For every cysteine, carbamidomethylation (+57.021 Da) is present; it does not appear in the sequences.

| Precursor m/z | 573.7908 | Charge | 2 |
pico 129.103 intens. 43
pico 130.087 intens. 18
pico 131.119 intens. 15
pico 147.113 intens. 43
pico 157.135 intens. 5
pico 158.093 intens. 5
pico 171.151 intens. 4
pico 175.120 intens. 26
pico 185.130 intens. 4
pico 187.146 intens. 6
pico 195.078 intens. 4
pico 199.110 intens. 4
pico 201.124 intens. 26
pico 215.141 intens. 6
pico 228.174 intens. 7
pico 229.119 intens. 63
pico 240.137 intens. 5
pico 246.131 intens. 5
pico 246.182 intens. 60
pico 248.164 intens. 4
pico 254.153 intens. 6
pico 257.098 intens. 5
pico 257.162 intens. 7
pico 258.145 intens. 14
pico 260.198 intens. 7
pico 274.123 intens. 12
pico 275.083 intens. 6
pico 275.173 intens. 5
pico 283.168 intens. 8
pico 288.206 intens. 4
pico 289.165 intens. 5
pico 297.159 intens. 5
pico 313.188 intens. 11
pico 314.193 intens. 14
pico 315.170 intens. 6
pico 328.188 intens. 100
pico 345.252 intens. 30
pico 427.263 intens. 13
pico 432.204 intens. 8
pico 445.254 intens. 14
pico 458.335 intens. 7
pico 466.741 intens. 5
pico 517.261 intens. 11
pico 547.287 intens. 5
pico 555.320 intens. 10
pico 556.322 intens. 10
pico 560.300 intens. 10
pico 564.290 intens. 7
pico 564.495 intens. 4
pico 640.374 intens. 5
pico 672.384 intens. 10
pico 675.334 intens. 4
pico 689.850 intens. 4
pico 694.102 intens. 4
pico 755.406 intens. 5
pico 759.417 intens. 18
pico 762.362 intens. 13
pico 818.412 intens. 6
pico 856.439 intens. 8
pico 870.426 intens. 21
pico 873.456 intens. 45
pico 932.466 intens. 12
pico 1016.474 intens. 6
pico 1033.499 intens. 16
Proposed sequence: ICNSVQGVNR
Assignment confidence: confident
Modifications: only the fixed ones | Precursor mass error: +5.1 ppm | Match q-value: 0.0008 | Order taken from the database: V5-Q6, G7-V8
Ion assignments:
- y1-NH3, 158.093
- y1, 175.120
- a2, 246.131
- b2, 274.123
- y2, 289.165
- y6-NH3²⁺, 328.188
- y4, 445.254
- y6, 672.384
- y7, 759.417
- y8-NH3, 856.439
- y8, 873.456
- y9-NH3, 1016.474
- y9, 1033.499

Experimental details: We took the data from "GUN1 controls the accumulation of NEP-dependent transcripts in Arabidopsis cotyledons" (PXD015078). The sample analysed here came from Arabidopsis thaliana. Recorded for this sample: strain: Col-0; genotype: wild type; material: seedlings (cotyledons); treatment: none (no lincomycin); time: 6 days after sowing; extract: soluble protein fraction. Enzyme: trypsin. Spectra were acquired on Q Exactive.